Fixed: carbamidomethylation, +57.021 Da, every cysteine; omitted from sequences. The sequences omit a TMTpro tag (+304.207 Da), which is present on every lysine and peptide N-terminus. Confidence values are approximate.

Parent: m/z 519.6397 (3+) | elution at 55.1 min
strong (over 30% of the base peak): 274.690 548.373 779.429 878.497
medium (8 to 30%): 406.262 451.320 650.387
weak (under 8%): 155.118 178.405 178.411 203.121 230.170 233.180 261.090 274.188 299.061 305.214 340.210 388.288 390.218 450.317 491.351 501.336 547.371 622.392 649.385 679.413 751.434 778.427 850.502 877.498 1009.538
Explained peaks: [(451.320, "y1"), (548.373, "y2"), (274.690, "y2++"), (679.413, "y3"), (340.210, "y3++"), (406.262, "b1"), (650.387, "b3"), (779.429, "b4"), (878.497, "b5"), (1009.538, "b6"), (501.336, "b2-H2O"), (491.351, "a2"), (622.392, "a3"), (751.434, "a4"), (850.502, "a5"), (261.090, "int. ME"), (305.214, "whole tag")]
Putative IDs:
* TLMEVMPK - 0.99
PTMs: only the fixed ones
Molecular formula: C57[13C]14H123N11[15N]4O18S2
Precursor mass error: +0.6 ppm
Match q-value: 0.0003
Stretches of unproven order: L2-M3

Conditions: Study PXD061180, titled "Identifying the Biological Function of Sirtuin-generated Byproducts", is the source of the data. Origin (species): Homo sapiens. Sample conditions: strain: HCT116; material: cell lysate; extract: soluble fraction after 48-58 °C heat gradient; multiplexed treatments: water control, O-acetyl-ADP-ribose, ADP-ribose, nicotinamide, NAD, AMP (1 mM each). The proteins underwent trypsin digestion. Instrument used: Orbitrap Fusion Lumos. Fragmentation used: HCD.